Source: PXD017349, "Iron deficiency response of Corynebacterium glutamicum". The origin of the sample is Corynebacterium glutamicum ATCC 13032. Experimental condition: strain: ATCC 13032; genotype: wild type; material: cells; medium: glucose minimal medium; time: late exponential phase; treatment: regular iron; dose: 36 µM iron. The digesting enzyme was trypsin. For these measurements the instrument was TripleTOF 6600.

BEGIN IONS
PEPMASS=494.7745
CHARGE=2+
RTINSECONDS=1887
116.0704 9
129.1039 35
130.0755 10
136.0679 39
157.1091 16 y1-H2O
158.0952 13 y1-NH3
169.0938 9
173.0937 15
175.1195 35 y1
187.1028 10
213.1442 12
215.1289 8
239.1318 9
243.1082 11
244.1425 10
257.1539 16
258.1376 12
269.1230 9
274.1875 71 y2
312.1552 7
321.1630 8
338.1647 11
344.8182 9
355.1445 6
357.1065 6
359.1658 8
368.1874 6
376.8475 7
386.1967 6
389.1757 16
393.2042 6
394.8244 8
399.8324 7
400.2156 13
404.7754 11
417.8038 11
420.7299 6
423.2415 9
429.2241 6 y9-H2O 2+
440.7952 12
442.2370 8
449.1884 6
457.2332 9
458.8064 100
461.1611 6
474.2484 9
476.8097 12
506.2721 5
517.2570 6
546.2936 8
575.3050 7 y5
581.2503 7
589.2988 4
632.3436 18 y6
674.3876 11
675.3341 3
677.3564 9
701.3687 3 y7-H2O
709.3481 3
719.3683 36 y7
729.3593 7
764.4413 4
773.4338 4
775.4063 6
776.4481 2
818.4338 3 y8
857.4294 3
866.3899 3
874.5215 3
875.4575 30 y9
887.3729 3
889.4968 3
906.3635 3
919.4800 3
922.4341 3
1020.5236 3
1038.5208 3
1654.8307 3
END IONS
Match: IGVSGVSDVR [confident, 99%]
Precursor error: -0.5 ppm; Explained intensity: 27%; Backbone bonds with an ion: 7 of 9; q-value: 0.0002; Source protein: Phosphoribosylformylglycinamidine synthase subunit PurS (purS, Q8NMI3); Location: 29-38; Stretches of unproven order: V6-D8